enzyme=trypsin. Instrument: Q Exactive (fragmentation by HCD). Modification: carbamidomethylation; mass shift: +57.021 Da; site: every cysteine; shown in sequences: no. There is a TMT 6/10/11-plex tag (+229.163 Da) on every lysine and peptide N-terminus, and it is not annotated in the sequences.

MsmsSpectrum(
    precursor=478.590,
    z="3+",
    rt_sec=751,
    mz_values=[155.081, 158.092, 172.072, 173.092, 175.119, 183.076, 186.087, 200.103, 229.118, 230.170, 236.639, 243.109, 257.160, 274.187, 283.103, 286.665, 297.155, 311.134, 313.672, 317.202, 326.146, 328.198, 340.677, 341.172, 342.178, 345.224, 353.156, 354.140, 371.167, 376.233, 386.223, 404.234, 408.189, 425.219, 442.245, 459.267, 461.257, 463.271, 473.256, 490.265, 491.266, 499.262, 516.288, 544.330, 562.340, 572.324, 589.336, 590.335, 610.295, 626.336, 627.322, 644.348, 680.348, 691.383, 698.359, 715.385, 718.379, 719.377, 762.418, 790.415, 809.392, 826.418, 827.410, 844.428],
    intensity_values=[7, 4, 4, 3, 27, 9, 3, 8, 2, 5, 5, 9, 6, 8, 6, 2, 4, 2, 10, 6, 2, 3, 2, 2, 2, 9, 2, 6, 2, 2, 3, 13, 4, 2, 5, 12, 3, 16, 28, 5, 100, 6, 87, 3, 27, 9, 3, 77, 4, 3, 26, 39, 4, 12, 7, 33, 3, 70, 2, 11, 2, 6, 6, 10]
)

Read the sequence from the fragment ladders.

From precursor m/z 478.590 and charge 3+, the neutral mass comes to 1432.748 Da.

Here is the y series, read from the C-terminus and starting from water plus a proton (19.018):
y1 175.119: +156.101 = R
y2 274.187: +99.068 = V
y3 345.224: +71.037 = A
y4 459.267: +114.043 = N
y5 516.288: +57.021 = G
y6 644.348: +128.060 = Q
y7 715.385: +71.037 = A
y8 844.428: +129.043 = E
MH+ - last y ion: 589.33 = a gap, not read here

The b ladder begins at 1.007 (a proton) and is read from the N-terminus:
b1 317.202: +316.195 = S with the terminal +229.16
b2 404.234: +87.032 = S
b3 491.266: +87.032 = S
b4 590.335: +99.069 = V
b5 719.377: +129.042 = E
b6 790.415: +71.038 = A

The peptide matched here is SSSVEAQGNAVR; its mass is calculated as 1432.747 Da.

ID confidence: near certain
Assigned peaks: 175.12: y1 +R | 274.19: y2 +V | 345.22: y3 +A | 459.27: y4 +N | 516.29: y5 +G | 644.35: y6 +Q | 715.39: y7 +A | 844.43: y8 +E | 317.20: b1 +S | 404.23: b2 +S | 491.27: b3 +S | 590.34: b4 +V | 719.38: b5 +E | 790.42: b6 +A | 158.09: y1-NH3 | 257.16: y2-NH3 | 328.20: y3-NH3 | 442.25: y4-NH3 | 499.26: y5-NH3 | 627.32: y6-NH3 | 698.36: y7-NH3 | 826.42: y8-H2O | 386.22: b2-H2O | 473.26: b3-H2O | 572.32: b4-H2O | 463.27: a3 | 562.34: a4 | 691.38: a5 | 762.42: a6 | 172.07: internal GN | 186.09: internal QG | 200.10: internal AQ | 229.12: internal VE | 243.11: internal GNA | 342.18: internal GNAV | 371.17: internal AQGN | 230.17: cleaved tag